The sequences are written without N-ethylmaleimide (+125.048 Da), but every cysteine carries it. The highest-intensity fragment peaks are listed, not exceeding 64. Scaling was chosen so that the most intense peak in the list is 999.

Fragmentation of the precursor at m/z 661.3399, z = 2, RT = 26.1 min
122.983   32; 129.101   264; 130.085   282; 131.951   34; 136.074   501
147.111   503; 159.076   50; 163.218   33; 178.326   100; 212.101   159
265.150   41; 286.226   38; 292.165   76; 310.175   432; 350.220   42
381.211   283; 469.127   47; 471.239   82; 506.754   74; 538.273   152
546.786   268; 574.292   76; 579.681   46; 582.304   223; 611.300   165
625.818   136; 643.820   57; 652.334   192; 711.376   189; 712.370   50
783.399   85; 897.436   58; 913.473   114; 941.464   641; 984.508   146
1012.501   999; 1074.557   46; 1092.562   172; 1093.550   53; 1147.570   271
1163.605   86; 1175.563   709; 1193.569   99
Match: ASAPIRDTEAYK - almost certain, 99%
PTMs: none | Calculated mass: 1320.6674 Da | Error: -1.6 ppm | Explained intensity: 89% | Bond coverage: 7 of 11 | Cleavage: one end was not made by the enzyme | Order not fixed by the main ion series: P4-D7, T8-E9
Annotated peaks: [(129.101, "y1-H2O"), (130.085, "y1-NH3"), (136.074, "imm Y"), (147.111, "y1"), (159.076, "b2"), (212.101, "b3-H2O"), (292.165, "y2-H2O"), (310.175, "y2"), (381.211, "y3"), (471.239, "b9 2+"), (506.754, "b10 2+"), (538.273, "y9-NH3 2+"), (546.786, "y9 2+"), (582.304, "y10 2+"), (611.300, "y5"), (625.818, "y11 2+"), (652.334, "precursor-H2O 2+"), (711.376, "b7"), (913.473, "a9"), (941.464, "b9"), (984.508, "a10"), (1012.501, "b10"), (1074.557, "y9-H2O"), (1092.562, "y9"), (1147.570, "a11"), (1163.605, "y10"), (1175.563, "b11")]

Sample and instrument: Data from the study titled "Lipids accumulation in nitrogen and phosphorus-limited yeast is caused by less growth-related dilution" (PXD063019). Species listed for the study: Yarrowia lipolytica and Rhodotorula toruloides. Experimental condition: strain: IFO0880; material: cells; method: label-free data-dependent acquisition, Orbitrap Fusion Lumos. Proteins were subjected to digestion with trypsin. The experiment used HCD for fragmentation.